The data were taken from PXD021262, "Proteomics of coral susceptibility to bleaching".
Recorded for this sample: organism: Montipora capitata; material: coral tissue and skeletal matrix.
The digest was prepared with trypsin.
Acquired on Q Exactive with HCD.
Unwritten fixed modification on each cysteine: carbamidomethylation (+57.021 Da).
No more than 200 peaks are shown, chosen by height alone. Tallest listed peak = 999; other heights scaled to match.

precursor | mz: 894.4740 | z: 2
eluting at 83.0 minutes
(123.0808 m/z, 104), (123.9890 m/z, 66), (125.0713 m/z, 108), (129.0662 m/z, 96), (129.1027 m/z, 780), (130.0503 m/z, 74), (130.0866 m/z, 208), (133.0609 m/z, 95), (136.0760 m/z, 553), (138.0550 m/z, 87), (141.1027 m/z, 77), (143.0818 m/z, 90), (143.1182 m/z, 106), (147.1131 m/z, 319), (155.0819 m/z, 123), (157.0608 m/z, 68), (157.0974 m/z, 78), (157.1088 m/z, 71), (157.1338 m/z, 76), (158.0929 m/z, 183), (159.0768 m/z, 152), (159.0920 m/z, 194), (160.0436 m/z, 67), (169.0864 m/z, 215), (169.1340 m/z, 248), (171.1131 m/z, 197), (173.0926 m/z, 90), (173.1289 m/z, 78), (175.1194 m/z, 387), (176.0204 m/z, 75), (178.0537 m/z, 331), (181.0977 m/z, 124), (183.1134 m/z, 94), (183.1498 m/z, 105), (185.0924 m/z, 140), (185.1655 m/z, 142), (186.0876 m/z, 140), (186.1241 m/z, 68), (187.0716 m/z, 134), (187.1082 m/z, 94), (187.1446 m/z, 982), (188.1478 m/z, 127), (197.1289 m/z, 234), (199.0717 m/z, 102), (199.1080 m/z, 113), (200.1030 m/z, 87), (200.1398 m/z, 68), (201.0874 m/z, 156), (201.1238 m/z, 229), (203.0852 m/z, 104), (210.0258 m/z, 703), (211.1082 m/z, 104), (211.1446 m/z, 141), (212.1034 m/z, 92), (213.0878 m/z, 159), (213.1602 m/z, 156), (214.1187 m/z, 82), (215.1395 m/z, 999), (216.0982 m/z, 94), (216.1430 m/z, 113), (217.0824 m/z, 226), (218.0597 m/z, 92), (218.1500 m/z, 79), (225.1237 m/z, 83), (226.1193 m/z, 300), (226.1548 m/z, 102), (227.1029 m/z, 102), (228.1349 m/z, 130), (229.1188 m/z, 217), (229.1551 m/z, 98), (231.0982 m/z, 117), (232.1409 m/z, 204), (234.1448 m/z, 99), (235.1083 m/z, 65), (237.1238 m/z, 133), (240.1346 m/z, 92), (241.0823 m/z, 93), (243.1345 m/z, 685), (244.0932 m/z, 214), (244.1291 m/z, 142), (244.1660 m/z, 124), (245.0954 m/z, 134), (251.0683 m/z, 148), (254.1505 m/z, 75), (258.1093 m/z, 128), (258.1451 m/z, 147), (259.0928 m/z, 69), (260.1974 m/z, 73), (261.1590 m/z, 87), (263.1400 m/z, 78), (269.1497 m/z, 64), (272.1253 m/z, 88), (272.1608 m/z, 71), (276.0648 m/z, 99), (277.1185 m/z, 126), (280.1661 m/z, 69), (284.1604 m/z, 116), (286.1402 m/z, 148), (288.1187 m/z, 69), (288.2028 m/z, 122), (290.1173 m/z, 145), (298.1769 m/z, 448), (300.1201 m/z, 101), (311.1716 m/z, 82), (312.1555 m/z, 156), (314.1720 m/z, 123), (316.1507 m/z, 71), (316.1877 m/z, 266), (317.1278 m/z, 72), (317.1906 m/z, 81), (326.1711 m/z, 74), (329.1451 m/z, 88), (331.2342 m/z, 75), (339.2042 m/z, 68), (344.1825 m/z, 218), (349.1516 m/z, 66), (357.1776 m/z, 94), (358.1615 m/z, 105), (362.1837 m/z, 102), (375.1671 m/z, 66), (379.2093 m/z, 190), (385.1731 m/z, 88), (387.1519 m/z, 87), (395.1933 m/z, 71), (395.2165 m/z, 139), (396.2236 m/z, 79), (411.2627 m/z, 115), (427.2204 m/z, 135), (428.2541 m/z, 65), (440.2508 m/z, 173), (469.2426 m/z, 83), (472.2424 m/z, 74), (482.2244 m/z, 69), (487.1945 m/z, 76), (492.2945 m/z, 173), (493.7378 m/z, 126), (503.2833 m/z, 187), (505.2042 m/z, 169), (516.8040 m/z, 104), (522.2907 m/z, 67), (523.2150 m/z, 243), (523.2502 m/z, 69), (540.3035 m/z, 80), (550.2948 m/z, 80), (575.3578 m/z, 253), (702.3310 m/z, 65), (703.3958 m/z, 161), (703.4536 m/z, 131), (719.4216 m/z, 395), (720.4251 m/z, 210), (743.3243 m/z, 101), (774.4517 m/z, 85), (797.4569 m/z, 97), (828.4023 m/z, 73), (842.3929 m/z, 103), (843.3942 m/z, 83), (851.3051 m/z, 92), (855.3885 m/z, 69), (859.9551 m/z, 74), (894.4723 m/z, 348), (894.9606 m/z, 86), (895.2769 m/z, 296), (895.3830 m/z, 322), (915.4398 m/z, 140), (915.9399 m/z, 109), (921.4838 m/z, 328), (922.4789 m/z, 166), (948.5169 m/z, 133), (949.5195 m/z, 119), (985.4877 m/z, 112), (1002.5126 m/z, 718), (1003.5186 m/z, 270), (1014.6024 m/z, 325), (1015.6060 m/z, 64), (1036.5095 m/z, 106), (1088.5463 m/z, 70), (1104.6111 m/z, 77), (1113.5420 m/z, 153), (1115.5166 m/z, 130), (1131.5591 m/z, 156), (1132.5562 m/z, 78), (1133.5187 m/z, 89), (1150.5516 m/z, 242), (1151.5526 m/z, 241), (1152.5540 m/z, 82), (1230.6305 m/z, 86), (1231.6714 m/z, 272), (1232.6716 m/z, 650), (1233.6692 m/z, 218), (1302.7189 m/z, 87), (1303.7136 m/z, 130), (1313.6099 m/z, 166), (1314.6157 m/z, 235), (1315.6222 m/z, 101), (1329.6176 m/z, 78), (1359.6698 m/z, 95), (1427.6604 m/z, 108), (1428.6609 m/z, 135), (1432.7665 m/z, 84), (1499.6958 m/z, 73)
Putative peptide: TITLEVEPSDSIE[+14.0157]NVK - speculative; else TITLEVEPSDSLE[+14.0157]NVK - speculative; else TITLEVEPSDTIENVK - speculative
Annotated peaks for the first candidate:
mz,ion
147.1131,y1+
503.2833,y4+
703.3958,y6+
1002.5126,y9+
1131.5591,y10+
1230.6305,y11+
1359.6698,y12+
215.1395,b2+
316.1877,b3+
129.1027,y1-H2O+
130.0866,y1-NH3+
229.1551,y2-NH3+
985.4877,y9-NH3+
1113.5420,y10-H2O+
197.1289,b2-H2O+
298.1769,b3-H2O+
411.2627,b4-H2O+
540.3035,b5-H2O+
187.1446,a2+
894.4723,p++
300.1201,internal-PSD
316.1507,internal-DSI
326.1711,internal-VEP
344.1825,internal-TLE
357.1776,internal-E[+14.0157]NV
358.1615,internal-EVE
387.1519,internal-PSDS
188.1478,a2+ isotope
216.1430,b2+ isotope
317.1906,b3+ isotope
1003.5186,y9+ isotope
1132.5562,y10+ isotope